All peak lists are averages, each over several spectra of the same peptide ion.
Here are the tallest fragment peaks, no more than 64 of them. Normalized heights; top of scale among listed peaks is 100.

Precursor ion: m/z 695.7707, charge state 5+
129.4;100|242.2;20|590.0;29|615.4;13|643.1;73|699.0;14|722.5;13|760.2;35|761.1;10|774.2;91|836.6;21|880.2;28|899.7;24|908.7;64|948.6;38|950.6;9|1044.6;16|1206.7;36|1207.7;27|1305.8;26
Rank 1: KLPVVVYYHGGAYVIGSAADPMTHGYLNALVAK
Assignment confidence: 90%
Monoisotopic mass: 3473.8170 Da; Intensity explained: 54%; Cleavages seen: 7 of 32
Assigned peaks:
- 774.2: b14++ or y23+++
- 643.1: b12++
- 908.7: y18++
- 948.6: y9
- 880.2: y17++
- 899.7: y18-H2O++
- 836.6: y16++
- 242.2: b2
- 615.4: y6

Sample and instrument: The sample analysed here came from Zea mays. Fragmentation: HCD. Expect fragment mass errors of up to 0.5 m/z.